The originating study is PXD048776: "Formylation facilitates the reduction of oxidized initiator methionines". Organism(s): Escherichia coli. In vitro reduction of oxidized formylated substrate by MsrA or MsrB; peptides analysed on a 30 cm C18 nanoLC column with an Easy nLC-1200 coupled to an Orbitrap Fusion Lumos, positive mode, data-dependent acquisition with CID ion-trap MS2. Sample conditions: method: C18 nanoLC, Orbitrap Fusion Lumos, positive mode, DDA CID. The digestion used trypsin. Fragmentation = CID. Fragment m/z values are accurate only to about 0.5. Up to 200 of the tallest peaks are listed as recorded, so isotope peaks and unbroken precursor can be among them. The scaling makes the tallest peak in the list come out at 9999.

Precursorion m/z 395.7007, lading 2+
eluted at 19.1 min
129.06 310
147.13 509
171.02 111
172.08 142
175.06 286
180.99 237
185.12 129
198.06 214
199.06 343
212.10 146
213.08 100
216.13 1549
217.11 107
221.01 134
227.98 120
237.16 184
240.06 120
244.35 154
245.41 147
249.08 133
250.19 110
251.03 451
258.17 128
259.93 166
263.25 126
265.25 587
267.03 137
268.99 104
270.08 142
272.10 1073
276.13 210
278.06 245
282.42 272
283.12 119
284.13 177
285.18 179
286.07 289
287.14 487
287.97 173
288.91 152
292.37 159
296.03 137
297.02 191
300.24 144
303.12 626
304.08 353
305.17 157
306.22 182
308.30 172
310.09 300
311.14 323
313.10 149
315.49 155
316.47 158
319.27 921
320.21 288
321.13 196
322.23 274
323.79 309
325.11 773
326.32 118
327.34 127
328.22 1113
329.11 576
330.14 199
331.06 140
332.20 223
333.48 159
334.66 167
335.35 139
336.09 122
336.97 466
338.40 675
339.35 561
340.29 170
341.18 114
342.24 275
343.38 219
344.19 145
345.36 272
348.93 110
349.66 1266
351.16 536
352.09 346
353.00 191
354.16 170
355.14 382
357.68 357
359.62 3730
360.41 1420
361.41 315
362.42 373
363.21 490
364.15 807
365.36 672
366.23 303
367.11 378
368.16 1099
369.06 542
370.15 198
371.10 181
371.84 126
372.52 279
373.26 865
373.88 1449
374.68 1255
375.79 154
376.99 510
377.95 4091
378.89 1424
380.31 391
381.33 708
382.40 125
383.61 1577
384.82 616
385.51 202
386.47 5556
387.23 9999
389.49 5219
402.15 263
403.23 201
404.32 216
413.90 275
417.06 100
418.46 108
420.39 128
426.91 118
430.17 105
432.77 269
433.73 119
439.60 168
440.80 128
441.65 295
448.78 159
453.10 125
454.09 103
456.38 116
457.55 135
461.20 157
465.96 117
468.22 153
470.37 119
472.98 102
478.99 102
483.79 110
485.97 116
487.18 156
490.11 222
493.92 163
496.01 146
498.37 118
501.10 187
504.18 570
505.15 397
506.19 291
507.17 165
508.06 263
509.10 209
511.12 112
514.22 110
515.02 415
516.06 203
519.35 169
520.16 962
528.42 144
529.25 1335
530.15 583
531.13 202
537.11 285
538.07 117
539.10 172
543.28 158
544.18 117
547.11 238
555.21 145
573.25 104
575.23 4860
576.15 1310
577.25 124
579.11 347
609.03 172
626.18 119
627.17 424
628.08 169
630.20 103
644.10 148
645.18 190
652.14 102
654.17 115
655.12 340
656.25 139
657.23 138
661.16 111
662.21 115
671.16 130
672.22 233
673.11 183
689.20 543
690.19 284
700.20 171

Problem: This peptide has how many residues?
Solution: A total of 7 residues.

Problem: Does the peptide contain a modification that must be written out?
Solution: None.

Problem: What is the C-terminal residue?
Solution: Residue: lysine (K).

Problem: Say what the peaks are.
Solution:
y1: 147.13
y2: 276.13
y3: 389.49
y5: 575.23
b2: 216.13
b3: 287.14
b4: 402.15
b2-H2O: 198.06
b2-NH3: 199.06
parent-H2O²⁺: 386.47
y5 isotope: 576.15

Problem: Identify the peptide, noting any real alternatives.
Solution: TNADLEK [almost certain]

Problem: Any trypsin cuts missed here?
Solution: It has none.

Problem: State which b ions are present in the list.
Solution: b2, b3 and b4.